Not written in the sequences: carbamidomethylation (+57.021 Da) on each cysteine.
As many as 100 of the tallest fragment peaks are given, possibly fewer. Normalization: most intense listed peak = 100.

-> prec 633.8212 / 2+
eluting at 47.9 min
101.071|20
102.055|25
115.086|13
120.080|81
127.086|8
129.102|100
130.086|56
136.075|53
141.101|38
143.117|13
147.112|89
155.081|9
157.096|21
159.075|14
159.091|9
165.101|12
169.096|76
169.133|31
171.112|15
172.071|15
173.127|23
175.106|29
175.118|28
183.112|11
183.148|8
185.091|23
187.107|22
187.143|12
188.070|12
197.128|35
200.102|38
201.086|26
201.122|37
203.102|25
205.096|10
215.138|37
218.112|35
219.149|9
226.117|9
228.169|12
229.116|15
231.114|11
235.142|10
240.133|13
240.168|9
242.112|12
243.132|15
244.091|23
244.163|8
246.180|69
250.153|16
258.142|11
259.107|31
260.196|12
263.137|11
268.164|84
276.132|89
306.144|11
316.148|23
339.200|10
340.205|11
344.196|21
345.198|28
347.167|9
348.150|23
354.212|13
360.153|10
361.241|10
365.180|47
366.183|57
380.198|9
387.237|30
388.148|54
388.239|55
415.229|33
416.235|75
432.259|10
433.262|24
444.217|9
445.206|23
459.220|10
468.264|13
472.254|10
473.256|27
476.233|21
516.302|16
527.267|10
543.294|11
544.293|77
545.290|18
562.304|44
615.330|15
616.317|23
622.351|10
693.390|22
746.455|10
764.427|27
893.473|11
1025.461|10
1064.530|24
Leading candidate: TTGNEAANFTIK
Reliability: 99%
Modified residues: none
Chemical formula: C54H87N15O20
Theoretical neutral mass: 1265.6252 Da
Error: +2.1 ppm
Matched intensity: 22%
Neutral mass: 1265.628 Da
Order not fixed by the main ion series: G3-N4, N8-F9
Fragment matches: 129.10 y1-H2O, 147.11 y1, 120.08 imm(F), 130.09 y1-NH3, 175.11 a2, 764.43 y7, 203.10 b2, 102.06 imm(E), 1064.53 y10, 185.09 b2-H2O, 693.39 y6, 260.20 y2, 242.11 b3-H2O, 893.47 y8, 622.35 y5, 361.24 y3

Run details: The enzyme used for digestion was trypsin. The peptide ions were fragmented by HCD; the mass spectrometer was Q Exactive Plus.